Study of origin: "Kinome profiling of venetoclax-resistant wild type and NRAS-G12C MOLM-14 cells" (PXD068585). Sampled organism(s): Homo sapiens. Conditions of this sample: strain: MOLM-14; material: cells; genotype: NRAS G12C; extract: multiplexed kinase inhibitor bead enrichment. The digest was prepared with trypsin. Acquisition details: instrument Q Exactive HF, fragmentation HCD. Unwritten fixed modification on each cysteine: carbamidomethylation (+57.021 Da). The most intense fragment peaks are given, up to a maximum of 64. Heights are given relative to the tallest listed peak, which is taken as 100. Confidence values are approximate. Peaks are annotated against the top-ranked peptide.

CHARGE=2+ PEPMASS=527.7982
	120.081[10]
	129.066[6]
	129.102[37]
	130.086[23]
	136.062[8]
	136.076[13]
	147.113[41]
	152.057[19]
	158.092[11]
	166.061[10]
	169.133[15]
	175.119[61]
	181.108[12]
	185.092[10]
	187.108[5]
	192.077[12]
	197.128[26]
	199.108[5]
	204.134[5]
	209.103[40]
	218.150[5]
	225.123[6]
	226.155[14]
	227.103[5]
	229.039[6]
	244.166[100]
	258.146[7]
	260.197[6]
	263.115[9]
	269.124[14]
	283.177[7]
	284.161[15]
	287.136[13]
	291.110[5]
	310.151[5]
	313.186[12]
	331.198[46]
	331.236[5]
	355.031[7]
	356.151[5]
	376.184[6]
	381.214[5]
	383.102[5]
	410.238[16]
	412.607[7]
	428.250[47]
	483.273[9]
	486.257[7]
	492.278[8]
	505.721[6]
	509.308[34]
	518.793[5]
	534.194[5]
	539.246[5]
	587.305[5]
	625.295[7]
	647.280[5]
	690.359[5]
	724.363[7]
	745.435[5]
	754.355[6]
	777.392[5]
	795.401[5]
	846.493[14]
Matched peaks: y1 (147.11); y2 (260.20); y3 (331.24); y8 (846.49); y9 2+ (492.28); b2 (209.10); b3 (310.15); b6 (625.30); b7 (724.36); b8 (795.40); y1-H2O (129.10); y1-NH3 (130.09); y9-H2O 2+ (483.27); b8-H2O (777.39); a2 (181.11); precursor-H2O 2+ (518.79)
Putative IDs:
  AHTSEVVAIK | 0.99
Modifications: none
Calculated mass: 1053.5819 Da
Bond coverage: 7 of 9
Protein's organism: Homo sapiens
Precursor neutral mass: 1053.582 Da
Termini: one end was not made by the enzyme